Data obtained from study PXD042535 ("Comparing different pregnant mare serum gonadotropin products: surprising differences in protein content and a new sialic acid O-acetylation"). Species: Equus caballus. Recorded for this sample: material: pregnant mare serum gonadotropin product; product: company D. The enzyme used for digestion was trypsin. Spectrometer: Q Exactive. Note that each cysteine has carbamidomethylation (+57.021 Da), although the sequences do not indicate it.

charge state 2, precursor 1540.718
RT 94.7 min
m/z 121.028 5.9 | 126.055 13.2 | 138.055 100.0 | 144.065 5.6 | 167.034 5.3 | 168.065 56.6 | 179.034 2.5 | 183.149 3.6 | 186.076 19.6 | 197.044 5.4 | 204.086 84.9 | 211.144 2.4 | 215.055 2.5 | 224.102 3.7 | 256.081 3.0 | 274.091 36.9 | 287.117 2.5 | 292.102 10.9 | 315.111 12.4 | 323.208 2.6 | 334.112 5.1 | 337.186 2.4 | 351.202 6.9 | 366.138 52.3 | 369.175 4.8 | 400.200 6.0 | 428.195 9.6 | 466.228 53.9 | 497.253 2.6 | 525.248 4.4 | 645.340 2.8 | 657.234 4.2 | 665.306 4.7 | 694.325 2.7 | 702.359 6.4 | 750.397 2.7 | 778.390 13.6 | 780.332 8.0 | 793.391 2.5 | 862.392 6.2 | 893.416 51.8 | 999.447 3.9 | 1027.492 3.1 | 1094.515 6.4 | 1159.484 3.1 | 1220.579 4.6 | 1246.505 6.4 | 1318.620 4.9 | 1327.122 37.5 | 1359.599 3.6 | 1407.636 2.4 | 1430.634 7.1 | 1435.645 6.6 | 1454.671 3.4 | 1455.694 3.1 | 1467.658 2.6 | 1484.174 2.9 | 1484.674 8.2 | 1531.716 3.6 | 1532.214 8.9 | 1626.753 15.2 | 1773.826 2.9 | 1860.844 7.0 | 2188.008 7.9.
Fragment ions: y(5) at 645.34 | y(6) +G at 702.36 | y(7) +C at 862.39 | y(8) +H at 999.45 | y(9) +C at 1159.48 | y(10) +S at 1246.51 | y(11) +L at 1359.60 | y(12) +A at 1430.63 | y(14) +PV at 1626.75 | y(15) +F at 1773.83 | y(16) +S at 1860.84 | y(19) +PMV at 2188.01 | y(19)++ at 1094.52 | y(24)++ at 1327.12 | y(26)++ +GC at 1435.65 | y(27)++ +P at 1484.17 | b(2) +LP at 211.14 | b(4) +GC at 428.20 | b(5) +P at 525.25 | b(8) +PGV at 778.39 | b(9) +D at 893.42 | b(12) +PMV at 1220.58 | b(14) +SF at 1454.67 | b(27)++ at 1467.66 | y(24)-NH3++ at 1318.62 | a(2) at 183.15 | a(4) at 400.20 | a(5) at 497.25 | a(8) at 750.40 | p-H2O++ at 1531.72 | p-NH3++ at 1532.21 | internal-PGC at 315.11 | internal-PPGV at 351.20 | internal-PGVD at 369.18 | internal-PPGVD at 466.23 | y(27)++ M+1 at 1484.67
Matches:
* LPGCPPGVDPMVSFPVALSCHCGPCQIK (high, 99%)
Modified residues: only the fixed ones | Molecular formula: C133H210N36O38S5 | Calculated mass: 3079.4210 Da | Backbone bonds with an ion: 18 of 27 | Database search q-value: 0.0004 | Observed mass: 3079.421 Da | Order not fixed by the main ion series: G3-C4, P6-V8, P10-V12, P15-V16, P24-I27